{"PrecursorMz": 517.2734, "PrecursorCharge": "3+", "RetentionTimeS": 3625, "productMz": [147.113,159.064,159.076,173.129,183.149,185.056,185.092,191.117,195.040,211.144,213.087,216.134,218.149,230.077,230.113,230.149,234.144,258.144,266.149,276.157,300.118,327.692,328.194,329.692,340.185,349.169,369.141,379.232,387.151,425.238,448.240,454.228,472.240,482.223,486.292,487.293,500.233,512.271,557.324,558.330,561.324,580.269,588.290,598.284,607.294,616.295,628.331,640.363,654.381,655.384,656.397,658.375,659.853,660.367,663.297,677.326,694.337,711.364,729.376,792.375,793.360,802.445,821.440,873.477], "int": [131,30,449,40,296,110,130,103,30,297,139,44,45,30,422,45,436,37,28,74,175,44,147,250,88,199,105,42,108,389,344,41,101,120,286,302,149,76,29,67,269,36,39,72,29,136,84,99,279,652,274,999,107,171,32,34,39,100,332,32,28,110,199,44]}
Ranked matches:
1. TKPDSSLYPLVDSK [99%]
PTMs: none
Calculated monoisotopic mass: 1548.8035 Da
Explained intensity: 48%
Cleavages seen: 9 of 13
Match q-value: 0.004
Protein: Serine/arginine repetitive matrix 2 (Srrm2, A0A8I6A2Y2)
Position in protein: 1105-1118
Taxon: Rattus norvegicus
Observed mass: 1548.798 Da
Order not shown by the fragments: T1-K2, P3-S6
Assigned peaks: 147.11 (y(1)) | 216.13 (y(2)-18) | 230.15 (b(2)) | 234.14 (y(2)) | 300.12 (int. PDS) | 329.69 (y(6)^2+) | 349.17 (y(3)) | 387.15 (int. PDSS) | 425.24 (int. PLVD) | 448.24 (y(4)) | 487.29 (int. LYPL) | 500.23 (int. PDSSL) | 512.27 (int. PLVDS) | 561.32 (y(5)) | 598.28 (b(6)-18) | 616.30 (b(6)) | 640.36 (y(6)-18) | 658.38 (y(6)) | 663.30 (int. PDSSLY) | 711.36 (b(7)-18) | 729.38 (b(7)) | 821.44 (y(7))

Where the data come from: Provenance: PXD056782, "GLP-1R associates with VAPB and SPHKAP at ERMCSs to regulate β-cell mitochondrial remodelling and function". The sample analysed here came from Rattus norvegicus. The sample: material: beta cell line (insulinoma cells); extract: anti-FLAG co-immunoprecipitate, on-bead tryptic digest. The proteins underwent trypsin digestion. For these measurements the instrument was Q Exactive and fragmentation was done by HCD.